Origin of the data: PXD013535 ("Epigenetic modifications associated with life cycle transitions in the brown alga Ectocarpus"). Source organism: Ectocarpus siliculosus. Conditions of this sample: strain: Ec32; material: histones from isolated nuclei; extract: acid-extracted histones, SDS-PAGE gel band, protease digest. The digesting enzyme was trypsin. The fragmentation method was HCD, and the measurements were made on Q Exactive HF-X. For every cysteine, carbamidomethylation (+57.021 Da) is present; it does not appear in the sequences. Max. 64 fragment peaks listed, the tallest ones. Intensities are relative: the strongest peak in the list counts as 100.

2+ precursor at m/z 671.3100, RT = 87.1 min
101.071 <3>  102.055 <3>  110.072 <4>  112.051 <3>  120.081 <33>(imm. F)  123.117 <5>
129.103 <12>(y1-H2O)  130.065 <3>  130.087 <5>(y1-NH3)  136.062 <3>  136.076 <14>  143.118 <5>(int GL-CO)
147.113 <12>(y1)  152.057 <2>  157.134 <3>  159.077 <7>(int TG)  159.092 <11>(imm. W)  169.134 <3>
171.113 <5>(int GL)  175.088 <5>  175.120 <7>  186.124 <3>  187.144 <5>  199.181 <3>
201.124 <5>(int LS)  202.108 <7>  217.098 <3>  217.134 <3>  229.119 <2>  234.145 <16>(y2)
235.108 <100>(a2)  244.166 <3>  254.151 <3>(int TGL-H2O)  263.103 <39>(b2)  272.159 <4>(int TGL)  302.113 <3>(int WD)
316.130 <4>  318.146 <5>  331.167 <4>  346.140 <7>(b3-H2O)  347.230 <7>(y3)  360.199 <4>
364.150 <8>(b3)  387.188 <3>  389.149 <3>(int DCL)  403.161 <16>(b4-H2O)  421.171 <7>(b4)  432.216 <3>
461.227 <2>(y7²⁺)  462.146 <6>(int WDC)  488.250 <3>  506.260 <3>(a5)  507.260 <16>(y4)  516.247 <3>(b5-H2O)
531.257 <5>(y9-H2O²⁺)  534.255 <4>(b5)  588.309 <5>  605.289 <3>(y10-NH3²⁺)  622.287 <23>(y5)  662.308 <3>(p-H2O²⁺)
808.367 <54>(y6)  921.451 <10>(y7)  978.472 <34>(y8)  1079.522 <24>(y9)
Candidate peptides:
1. DFTGLWDCLSK: confident
Precursor error: -1.2 ppm
Explained intensity: 81%
Cleavages seen: 9 of 10
Source protein: ADP/ATP translocase (Esi_0211_0009, D7FR66)
Organism: Ectocarpus siliculosus
Precursor neutral mass: 1340.605 Da
Residues the ladder does not order: D1-F2